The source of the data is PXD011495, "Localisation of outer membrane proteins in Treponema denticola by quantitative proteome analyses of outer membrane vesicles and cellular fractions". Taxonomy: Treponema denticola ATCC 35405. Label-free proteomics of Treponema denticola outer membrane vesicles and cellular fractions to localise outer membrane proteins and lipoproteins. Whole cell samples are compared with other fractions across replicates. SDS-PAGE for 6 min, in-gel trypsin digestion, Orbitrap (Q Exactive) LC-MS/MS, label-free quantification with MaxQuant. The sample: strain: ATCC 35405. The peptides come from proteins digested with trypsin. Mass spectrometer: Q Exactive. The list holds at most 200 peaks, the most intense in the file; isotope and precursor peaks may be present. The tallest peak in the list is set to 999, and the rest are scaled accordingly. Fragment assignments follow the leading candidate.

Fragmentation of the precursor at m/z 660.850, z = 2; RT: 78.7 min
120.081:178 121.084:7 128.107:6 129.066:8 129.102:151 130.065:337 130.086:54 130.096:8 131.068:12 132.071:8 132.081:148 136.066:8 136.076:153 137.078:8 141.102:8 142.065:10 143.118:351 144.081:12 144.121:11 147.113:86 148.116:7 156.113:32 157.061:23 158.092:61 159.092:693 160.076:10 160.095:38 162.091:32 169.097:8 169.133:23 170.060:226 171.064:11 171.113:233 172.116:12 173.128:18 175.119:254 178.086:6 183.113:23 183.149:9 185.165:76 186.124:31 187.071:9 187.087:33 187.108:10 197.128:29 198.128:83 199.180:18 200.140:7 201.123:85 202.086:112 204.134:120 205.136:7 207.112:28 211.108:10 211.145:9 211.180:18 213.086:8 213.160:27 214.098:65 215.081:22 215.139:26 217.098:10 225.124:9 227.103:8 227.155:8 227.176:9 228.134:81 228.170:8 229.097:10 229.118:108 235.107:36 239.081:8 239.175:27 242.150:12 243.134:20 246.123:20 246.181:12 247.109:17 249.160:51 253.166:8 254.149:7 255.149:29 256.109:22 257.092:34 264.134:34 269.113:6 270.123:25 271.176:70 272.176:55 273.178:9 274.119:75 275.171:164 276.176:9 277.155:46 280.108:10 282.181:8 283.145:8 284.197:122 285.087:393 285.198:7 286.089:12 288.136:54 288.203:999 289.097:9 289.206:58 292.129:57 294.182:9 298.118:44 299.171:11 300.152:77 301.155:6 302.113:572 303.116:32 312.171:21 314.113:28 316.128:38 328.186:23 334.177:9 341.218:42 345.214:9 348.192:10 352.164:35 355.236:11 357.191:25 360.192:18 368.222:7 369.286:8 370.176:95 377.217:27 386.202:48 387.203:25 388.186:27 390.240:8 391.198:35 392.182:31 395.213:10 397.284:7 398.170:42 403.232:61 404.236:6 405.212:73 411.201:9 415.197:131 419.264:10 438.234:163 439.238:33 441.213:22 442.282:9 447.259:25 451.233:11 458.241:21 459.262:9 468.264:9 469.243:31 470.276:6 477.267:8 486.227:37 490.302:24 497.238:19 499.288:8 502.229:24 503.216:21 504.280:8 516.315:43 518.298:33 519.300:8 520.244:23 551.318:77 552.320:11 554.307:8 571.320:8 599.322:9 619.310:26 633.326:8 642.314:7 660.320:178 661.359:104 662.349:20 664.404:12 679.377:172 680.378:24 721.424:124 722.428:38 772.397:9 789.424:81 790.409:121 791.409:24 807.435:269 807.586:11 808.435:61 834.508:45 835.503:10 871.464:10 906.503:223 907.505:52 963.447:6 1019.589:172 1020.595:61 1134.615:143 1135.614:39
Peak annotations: [(288.203, "y2"), (159.092, "immonium W"), (302.113, "b2"), (807.435, "y6"), (175.119, "y1"), (906.503, "y7"), (679.377, "y5"), (1019.589, "y8"), (136.076, "immonium Y"), (1134.615, "y9"), (415.197, "b3"), (790.409, "y6-NH3"), (229.118, "int(DL)"), (201.123, "int(DL-CO)"), (228.134, "int(VQ)"), (789.424, "y6-H2O"), (185.165, "int(LV-CO)"), (274.119, "a2"), (405.212, "int(QYI)"), (271.176, "y2-NH3"), (403.232, "y3"), (808.435, "y6 13C"), (158.092, "y1-NH3"), (1020.595, "y8 13C"), (289.206, "y2 13C"), (292.129, "int(QY)"), (907.505, "y7 13C"), (249.160, "int(YI-CO)"), (386.202, "y3-NH3"), (277.155, "int(YI)"), (516.315, "y4"), (341.218, "int(LVQ)"), (1135.614, "y9 13C"), (160.095, "immonium W 13C"), (391.198, "int(VQY)"), (264.134, "int(QY-CO)"), (303.116, "b2 13C"), (392.182, "int(YID)"), (213.160, "int(LV)"), (387.203, "y3-NH3 13C"), (791.409, "y6-NH3 13C"), (680.378, "y5 13C"), (328.186, "int(DLV)"), (395.213, "y6-H2O^2"), (499.288, "y4-NH3"), (137.078, "immonium Y 13C"), (504.280, "int(LVQY)"), (200.140, "int(VQ-CO)"), (404.236, "y3 13C")]
Rank 1: WDLVQYIDLR
Estimated confidence: 0.99
Intensity explained: 49% | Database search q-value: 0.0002 | Protein's organism: Treponema denticola | Measured neutral mass: 1319.685 Da